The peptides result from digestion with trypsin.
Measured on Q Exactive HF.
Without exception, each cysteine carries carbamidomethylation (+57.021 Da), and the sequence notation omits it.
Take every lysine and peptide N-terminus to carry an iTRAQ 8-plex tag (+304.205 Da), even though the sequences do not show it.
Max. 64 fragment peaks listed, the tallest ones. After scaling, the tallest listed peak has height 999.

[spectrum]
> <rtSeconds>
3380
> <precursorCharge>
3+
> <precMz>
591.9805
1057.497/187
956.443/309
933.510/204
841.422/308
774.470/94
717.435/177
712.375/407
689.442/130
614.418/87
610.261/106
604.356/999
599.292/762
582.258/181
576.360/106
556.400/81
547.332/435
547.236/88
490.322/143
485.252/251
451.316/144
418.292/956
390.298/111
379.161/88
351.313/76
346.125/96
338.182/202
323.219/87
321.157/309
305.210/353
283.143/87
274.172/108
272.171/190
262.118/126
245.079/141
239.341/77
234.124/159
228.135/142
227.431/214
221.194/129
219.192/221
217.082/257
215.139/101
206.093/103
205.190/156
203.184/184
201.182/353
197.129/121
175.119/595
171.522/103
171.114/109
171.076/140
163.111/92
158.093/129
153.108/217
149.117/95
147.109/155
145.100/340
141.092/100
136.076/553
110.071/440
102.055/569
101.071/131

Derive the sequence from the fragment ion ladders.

The neutral mass is 1772.920 Da for the 3+ precursor at m/z 591.9805.

y series | from C-terminus | start H2O + H+ (19.018):
y1 175.119: +156.101 = R
y2 338.182: +163.063 = Y
y3 485.252: +147.070 = F
y4 599.292: +114.040 = N
y5 712.375: +113.083 = L/I
y6 841.422: +129.047 = E
y7 956.443: +115.021 = D
y8 1057.497: +101.054 = T
The gap from the last y ion to the whole peptide (MH+) is 716.43, which corresponds to a stretch of undetermined residues

Start at 1.007 (a proton) and follow the b series from the N-terminus:
b1 418.292: +417.285 = L/I with the terminal +304.21
b2 547.332: +129.040 = E
b3 604.356: +57.024 = G
b4 717.435: +113.079 = L/I
b6 933.510: +216.075 = possibly D + T, or E + S (order not shown)

It matches LEGLTDEINFYR, which is 1772.925 Da by calculation. Telling L from I takes more than these masses.

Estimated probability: 99%
Ion assignments: 604.356 = b3 | 418.292 = b1 | 599.292 = y4 | 175.119 = y1 | 102.055 = E immonium | 136.076 = Y immonium | 547.332 = b2 | 712.375 = y5 | 305.210 = tag ion | 956.443 = y7 | 321.157 = y2-NH3 | 841.422 = y6 | 217.082 = int TD | 485.252 = y3 | 933.510 = b6 | 338.182 = y2 | 1057.497 = y8 | 582.258 = y4-NH3 | 717.435 = b4 | 234.124 = int NF-CO | 228.135 = int IN | 158.093 = y1-NH3 | 262.118 = int NF | 197.129 = int LT-H2O | 390.298 = a1 | 576.360 = a3 | 215.139 = int LT | 346.125 = int TDE